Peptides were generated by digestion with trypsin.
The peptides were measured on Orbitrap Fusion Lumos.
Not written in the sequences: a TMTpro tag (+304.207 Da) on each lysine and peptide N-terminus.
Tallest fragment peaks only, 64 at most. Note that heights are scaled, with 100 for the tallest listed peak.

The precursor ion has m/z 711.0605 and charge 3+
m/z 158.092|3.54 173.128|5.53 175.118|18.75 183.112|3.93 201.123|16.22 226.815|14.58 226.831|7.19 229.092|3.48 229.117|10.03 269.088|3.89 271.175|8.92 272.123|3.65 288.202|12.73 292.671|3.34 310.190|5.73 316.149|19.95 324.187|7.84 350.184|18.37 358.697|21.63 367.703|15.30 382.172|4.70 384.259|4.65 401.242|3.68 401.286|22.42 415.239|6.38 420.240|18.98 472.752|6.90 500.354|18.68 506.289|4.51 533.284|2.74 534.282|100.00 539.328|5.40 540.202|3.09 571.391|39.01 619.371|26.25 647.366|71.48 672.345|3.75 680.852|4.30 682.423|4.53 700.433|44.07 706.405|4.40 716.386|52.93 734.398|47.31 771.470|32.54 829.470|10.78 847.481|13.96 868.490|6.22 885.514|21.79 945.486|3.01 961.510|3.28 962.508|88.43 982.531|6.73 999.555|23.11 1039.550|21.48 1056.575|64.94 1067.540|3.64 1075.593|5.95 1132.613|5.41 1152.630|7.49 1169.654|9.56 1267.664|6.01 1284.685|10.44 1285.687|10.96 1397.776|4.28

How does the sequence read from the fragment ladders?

For precursor m/z 711.0605 and charge 3+: neutral mass 2130.160 Da.

The y-ion series, read from the C-terminus, with a start of 19.018 (water plus a proton):
y1 175.118: +156.100 = R
y2 288.202: +113.084 = L/I
y3 401.286: +113.084 = L/I
y4 500.354: +99.068 = V
y5 571.391: +71.037 = A
y6 700.433: +129.042 = E
y7 771.470: +71.037 = A
y8 885.514: +114.044 = N
y9 999.555: +114.041 = N
y10 1056.575: +57.020 = G
y11 1169.654: +113.079 = L/I
y12 1284.685: +115.031 = D
y13 1397.776: +113.091 = L/I
Whole peptide (MH+) minus the last y ion: 733.39 = a gap, left open

b series, N-terminal end first, starting from the mass of a proton (1.007):
b1 420.240: +419.233 = D with the terminal +304.21
b2 534.282: +114.042 = N
b3 647.366: +113.084 = L/I
b4 734.398: +87.032 = S
b5 847.481: +113.083 = L/I
b6 962.508: +115.027 = D
b7 1075.593: +113.085 = L/I
b8 1132.613: +57.020 = G

The match is the peptide DNISLDLGNNAEAVILR. Its calculated mass is 2130.161 Da. The mass differences alone cannot distinguish L from I.

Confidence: 0.99
Assignments: b2 = 534.28; b6 = 962.51; b3 = 647.37; y10 = 1056.58; b4-H2O = 716.39; b4 = 734.40; y6 = 700.43; y5 = 571.39; y7 = 771.47; a3 = 619.37; y9 = 999.56; y3 = 401.29; y8 = 885.51; y10-NH3 = 1039.55; SLD internal = 316.15; b1 = 420.24; y1 = 175.12; y4 = 500.35; IS internal = 201.12; b5 = 847.48; y2 = 288.20; y12 13C = 1285.69; b5-H2O = 829.47; y12 = 1284.69; LD internal = 229.12; y11 = 1169.65; y2-NH3 = 271.18; y11-NH3 = 1152.63; y9-NH3 = 982.53; y8-NH3 = 868.49; y12-NH3 = 1267.66; b7 = 1075.59; IS-CO internal = 173.13; b8 = 1132.61; y3-NH3 = 384.26; y6-H2O = 682.42; a2 = 506.29; a4 = 706.41; y13 = 1397.78; IS-H2O internal = 183.11; AEA internal = 272.12; y1-NH3 = 158.09; NN internal = 229.09; b6-NH3 = 945.49